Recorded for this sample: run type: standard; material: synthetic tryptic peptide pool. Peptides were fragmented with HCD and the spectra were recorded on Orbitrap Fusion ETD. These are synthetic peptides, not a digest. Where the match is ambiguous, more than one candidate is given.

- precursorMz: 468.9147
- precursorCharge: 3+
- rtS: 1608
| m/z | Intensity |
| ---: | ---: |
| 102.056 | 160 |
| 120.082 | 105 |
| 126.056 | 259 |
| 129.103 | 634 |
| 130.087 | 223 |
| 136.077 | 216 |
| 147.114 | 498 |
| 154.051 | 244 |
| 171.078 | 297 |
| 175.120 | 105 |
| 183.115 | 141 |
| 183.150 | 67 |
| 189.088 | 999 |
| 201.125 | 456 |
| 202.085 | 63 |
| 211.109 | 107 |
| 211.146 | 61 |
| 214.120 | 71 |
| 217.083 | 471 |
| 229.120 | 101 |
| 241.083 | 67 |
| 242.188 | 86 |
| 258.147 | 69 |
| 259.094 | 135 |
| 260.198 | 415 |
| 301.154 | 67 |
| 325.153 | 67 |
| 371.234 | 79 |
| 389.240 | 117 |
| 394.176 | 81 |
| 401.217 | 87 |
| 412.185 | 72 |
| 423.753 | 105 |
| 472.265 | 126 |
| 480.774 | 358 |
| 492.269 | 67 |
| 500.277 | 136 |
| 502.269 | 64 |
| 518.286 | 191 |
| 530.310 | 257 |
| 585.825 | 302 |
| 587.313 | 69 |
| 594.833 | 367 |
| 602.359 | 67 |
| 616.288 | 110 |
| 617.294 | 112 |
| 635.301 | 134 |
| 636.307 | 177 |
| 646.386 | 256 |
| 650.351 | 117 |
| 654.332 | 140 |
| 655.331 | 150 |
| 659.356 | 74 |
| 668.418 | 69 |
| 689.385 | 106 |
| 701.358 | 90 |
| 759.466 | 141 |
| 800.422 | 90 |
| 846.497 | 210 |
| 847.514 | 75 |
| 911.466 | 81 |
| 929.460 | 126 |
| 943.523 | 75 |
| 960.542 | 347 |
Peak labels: y1 at 147.11, y2 at 260.20, y3 at 389.24, y4 at 518.29, y5 at 646.39, y6 at 759.47, y7 at 846.50, y7^2 at 423.75, y8 at 960.54, y8^2 at 480.77, y9^2 at 530.31, y10^2 at 594.83, b2 at 217.08, y1-18 at 129.10, y1-17 at 130.09, y2-18 at 242.19, y3-18 at 371.23, y4-18 at 500.28, y8-17 at 943.52, y8-17^2 at 472.27, y10-18^2 at 585.83, a1 at 102.06, a2 at 189.09, SL-18 internal at 183.12, SL internal at 201.13, NS internal at 202.09, EV-18 internal at 211.11, VN internal at 214.12, EV internal at 229.12, EE-18 internal at 241.08, KE internal at 258.15, EE internal at 259.09, VNS internal at 301.15, y7 isotope at 847.51
Likeliest peptide: ESEVNSLKEEIK (very high)
Modified residues: none
Chemical formula: C59H101N15O24
Intensity explained: 69%
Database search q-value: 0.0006
Specificity: one end was not made by the enzyme